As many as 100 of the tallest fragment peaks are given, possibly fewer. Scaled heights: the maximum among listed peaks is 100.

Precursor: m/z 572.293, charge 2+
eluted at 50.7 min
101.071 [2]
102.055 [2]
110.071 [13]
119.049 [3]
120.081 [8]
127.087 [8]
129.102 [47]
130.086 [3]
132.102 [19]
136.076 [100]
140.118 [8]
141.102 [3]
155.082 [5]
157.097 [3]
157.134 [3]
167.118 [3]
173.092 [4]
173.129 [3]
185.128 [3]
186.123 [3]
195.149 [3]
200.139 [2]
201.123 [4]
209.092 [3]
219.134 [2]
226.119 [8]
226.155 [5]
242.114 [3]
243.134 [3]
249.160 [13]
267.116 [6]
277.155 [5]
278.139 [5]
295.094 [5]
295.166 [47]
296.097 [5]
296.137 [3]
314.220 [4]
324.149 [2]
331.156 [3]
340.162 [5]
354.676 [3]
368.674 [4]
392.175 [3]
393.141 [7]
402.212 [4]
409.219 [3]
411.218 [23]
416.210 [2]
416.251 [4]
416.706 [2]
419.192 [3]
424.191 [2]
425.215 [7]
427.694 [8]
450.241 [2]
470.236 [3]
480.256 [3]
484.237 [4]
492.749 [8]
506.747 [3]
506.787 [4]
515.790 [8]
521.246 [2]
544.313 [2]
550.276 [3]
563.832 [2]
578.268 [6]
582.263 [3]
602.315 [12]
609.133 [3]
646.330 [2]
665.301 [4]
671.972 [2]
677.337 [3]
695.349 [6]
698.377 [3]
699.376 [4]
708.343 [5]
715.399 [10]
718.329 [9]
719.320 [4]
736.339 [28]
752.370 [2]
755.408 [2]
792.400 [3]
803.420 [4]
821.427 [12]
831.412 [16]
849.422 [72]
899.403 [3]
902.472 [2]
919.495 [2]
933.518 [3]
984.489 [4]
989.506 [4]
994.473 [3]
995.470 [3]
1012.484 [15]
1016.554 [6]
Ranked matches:
  GPSQAHSALYL	high, 99%
Modified residues: none | Elemental formula: C51H78N14O16 | Matched intensity: 56% | Backbone bonds with an ion: 7 of 10 | Residues the ladder does not order: G1-P2, Q4-H6
Ions assigned:
* 101.071 = imm(Q)
* 110.071 = imm(H)
* 127.087 = a2
* 132.102 = y1
* 136.076 = imm(Y)
* 155.082 = b2
* 157.134 = int AL-CO
* 185.128 = int AL
* 242.114 = b3
* 277.155 = y2-H2O
* 295.166 = y2
* 296.137 = int AHS
* 324.149 = b7-H2O 2+
* 368.674 = b8 2+
* 409.219 = int HSAL
* 416.210 = b9-H2O 2+
* 424.191 = int SQAH
* 425.215 = b9 2+
* 506.747 = b10 2+
* 521.246 = int PSQAH
* 550.276 = a6
* 578.268 = b6
* 665.301 = b7
* 708.343 = a8
* 718.329 = b8-H2O
* 736.339 = b8
* 821.427 = a9
* 831.412 = b9-H2O
* 849.422 = b9
* 902.472 = y8
* 984.489 = a10
* 989.506 = y9
* 994.473 = b10-H2O
* 995.470 = b10-H2O isotope
* 1012.484 = b10

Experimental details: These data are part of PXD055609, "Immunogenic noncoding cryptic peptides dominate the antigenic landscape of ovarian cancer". Organism: Homo sapiens. Conditions of this sample: clinical group: metastatic ovarian cancer; extract: HLA class I immunopeptidome. No protease digestion was performed before the peptides were measured. Instrument: Orbitrap Eclipse, HCD.